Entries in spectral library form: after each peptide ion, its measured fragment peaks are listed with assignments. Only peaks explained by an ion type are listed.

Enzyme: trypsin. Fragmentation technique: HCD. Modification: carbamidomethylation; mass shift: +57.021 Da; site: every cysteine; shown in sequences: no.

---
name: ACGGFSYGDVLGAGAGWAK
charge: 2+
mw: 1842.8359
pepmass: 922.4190
mz: [120.081,129.102,133.043,136.076,147.113,201.124,204.081,218.151,232.076,275.082,346.117,461.249,532.291,589.313,717.368,830.447,929.518,1101.579,1264.626,1351.666]
intensity: [413,142,136,281,237,256,246,208,272,284,193,336,170,385,1000,533,298,875,506,630]
assignment: ["immonium F","y1-H2O","immonium C(cam)","immonium Y","y1","y2-NH3","a2","y2","b2","internal CGG","b4","y4","y5","y6","y8","y9","y10","y12","y13","y14"]
Estimated probability: 90%

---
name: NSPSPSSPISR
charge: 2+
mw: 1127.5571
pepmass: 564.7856
mz: [112.087,158.092,174.087,175.119,202.082,262.150,372.205,464.248,472.290,646.347,743.405,830.434,927.482]
intensity: [42,80,117,1000,115,122,371,113,75,62,451,152,283]
assignment: ["immonium R-NH3","y1-NH3","a2","y1","b2","y2","y7 2+","y9 2+","y4","y6","y7","y8","y9"]
Estimated probability: 99%

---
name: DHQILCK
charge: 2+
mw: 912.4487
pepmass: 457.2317
mz: [110.072,129.102,130.087,133.043,147.112,225.097,253.094,307.146,381.154,494.235,661.369]
intensity: [1000,970,405,157,502,160,495,308,179,274,213]
assignment: ["immonium H","y1-H2O","y1-NH3","immonium C(cam)","y1","a2","b2","y2","b3","b4","y5"]
Estimated probability: 95%

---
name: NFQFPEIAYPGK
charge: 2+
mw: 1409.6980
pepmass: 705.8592
mz: [101.071,120.081,129.102,130.086,136.076,147.113,204.134,234.124,262.119,301.187,372.165,373.150,390.178,437.738,464.253,566.295,574.287,575.298,874.464,1021.530,1149.580]
intensity: [599,1000,477,143,483,348,164,398,357,582,132,120,410,164,154,232,350,118,515,138,131]
assignment: ["immonium Q","immonium F","y1-H2O","y1-NH3","immonium Y","y1","y2","a2","b2","y3","b3-H2O","b3-NH3","b3","y8 2+","y4","y10-H2O 2+","internal PEIAY","y10 2+","y8","y9","y10"]
Estimated probability: 99%